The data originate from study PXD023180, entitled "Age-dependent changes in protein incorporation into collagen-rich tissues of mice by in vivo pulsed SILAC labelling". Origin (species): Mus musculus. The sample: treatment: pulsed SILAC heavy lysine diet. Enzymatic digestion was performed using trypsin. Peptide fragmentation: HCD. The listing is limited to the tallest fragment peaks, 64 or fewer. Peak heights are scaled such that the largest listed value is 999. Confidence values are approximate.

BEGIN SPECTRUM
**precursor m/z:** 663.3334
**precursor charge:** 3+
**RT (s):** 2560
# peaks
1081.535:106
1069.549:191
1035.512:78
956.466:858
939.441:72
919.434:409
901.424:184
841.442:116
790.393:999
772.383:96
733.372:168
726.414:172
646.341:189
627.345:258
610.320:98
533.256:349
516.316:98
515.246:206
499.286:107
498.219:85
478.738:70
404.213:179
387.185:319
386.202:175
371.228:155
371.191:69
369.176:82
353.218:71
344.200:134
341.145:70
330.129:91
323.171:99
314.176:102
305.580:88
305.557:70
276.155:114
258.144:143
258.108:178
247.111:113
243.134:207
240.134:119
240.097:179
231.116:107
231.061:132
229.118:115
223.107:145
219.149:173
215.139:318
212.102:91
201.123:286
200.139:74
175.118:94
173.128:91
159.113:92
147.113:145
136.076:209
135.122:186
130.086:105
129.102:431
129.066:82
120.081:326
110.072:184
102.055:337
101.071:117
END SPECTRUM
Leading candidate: KLEQQVDDLEGSLEQEK
Confidence: secure, 99%
Runners-up: none in contention
Modifications: none
Formula: C83H138N22O34
Monoisotopic mass: 1986.9746 Da
Error: +1.9 ppm
Share of listed intensity explained: 75%
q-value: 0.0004
Specificity: one end was not made by the enzyme
Order taken from the database: K1-E3
Interpreted peaks:
790.393: y7
956.466: b8
129.102: y1-H2O
919.434: y8
533.256: y4
102.055: immonium E
387.185: y3-NH3
215.139: internal LE-CO
201.123: internal SL
627.345: b5
243.134: internal LE
515.246: y4-H2O
1069.549: b9
646.341: y5
901.424: y8-H2O
240.097: internal EQ-H2O
404.213: y3
258.108: internal EQ
386.202: y3-H2O
726.414: b6
733.372: y6
371.228: b3
147.113: y1
258.144: y2-H2O
231.061: internal DD
101.071: immonium Q
841.442: b7
229.118: internal DL
276.155: y2
499.286: b4
130.086: y1-NH3
314.176: b5++
610.320: b5-NH3
772.383: y7-H2O
330.129: internal VDD
173.128: internal SL-CO
939.441: b8-NH3
353.218: b3-H2O
478.738: b8++
371.191: internal LEQ